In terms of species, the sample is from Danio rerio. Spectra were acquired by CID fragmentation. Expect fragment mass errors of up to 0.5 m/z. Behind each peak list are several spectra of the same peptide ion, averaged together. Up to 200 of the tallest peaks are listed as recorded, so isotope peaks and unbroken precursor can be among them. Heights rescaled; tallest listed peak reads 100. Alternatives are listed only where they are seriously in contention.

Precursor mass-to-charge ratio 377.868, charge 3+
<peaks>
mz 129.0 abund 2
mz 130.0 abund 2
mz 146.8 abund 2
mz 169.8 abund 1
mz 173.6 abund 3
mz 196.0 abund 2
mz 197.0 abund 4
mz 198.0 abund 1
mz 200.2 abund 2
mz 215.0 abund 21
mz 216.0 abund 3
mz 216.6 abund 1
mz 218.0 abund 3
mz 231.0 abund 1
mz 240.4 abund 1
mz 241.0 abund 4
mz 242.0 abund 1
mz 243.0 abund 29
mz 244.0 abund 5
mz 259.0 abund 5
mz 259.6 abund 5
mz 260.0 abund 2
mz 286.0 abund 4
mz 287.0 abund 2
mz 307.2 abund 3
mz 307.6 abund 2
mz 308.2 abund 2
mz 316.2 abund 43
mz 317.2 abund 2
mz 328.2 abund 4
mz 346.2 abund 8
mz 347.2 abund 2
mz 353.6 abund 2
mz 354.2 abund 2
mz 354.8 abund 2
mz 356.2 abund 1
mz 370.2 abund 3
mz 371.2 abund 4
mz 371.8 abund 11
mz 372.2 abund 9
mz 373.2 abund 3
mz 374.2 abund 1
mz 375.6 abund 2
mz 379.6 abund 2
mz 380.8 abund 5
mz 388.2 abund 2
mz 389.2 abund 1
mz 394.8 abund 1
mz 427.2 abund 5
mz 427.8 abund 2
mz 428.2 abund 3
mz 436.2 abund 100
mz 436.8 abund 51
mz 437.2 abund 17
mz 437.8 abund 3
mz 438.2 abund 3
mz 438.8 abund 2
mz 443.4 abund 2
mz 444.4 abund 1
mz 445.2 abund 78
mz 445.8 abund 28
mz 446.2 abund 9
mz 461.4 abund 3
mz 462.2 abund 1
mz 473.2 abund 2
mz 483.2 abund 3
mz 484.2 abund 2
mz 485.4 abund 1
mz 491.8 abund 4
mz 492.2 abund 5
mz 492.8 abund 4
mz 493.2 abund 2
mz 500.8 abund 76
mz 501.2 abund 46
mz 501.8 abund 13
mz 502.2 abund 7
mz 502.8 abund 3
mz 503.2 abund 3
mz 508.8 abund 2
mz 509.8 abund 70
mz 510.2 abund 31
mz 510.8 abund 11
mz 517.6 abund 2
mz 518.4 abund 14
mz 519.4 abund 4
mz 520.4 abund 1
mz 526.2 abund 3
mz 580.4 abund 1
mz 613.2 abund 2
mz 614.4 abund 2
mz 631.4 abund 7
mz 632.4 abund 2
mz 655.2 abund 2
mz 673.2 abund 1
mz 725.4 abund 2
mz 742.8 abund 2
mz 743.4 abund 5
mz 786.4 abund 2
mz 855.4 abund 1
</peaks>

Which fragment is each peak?
y_8++ 445.2; y_9++ 509.8; b_4 501.2; y_6++ 316.2; b_2 243.0; a_2 215.0; y_5 518.4; y_3 346.2; y_6 631.4; y_7++ 380.8; y_5++ 259.6; y_5 M+1 519.4; b_4-H2O 483.2; y_2 218.0; y_6 M+1 632.4

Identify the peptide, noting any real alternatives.
* IEEELGDKAK - near certain

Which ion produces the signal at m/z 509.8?
The signal at m/z 509.8 is annotated y_9++: the last 9 residues (EEELGDKAK), charge 2+.